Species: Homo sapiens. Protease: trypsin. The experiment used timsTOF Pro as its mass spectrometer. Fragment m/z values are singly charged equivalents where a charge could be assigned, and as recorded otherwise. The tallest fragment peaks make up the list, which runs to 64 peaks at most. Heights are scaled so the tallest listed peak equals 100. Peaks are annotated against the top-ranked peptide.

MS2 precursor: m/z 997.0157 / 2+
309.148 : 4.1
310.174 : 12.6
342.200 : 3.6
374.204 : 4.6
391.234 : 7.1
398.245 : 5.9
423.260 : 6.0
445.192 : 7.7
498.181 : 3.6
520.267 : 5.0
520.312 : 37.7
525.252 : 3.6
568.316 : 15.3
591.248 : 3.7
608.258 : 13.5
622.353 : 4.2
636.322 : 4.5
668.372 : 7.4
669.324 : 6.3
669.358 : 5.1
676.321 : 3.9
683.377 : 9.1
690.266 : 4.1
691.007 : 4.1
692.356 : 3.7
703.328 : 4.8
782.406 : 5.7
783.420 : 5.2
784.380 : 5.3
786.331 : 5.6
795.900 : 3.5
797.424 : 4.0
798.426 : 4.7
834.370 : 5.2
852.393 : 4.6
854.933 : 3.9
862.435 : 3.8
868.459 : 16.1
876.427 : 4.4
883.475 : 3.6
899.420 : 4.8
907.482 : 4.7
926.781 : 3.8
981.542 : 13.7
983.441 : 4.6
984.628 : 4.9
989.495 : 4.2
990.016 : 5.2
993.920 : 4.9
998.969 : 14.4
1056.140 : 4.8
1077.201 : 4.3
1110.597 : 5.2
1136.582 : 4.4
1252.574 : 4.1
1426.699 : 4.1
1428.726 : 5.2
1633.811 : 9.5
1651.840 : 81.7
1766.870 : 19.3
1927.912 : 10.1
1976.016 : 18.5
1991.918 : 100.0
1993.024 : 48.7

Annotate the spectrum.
{"y2 +YK": 310.17, "y3 +I": 423.26, "y4 +P": 520.31, "y5 +Y": 683.38, "y6 +N": 797.42, "y7 +A": 868.46, "y8 +I": 981.54, "y9 +E": 1110.60, "y12 +TNT": 1426.70, "y14 +PQ": 1651.84, "y15 +D": 1766.87, "b3 +LLD": 342.20, "b6 +PQT": 668.37, "b7 +N": 782.41, "y14-H2O": 1633.81, "p": 1993.02}

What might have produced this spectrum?
* LLDPQTNTEIANYPIYK (prob. 99%)

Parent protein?
Rab GTPase-activating protein 1 (RABGAP1, Q9Y3P9), residues 198 to 214.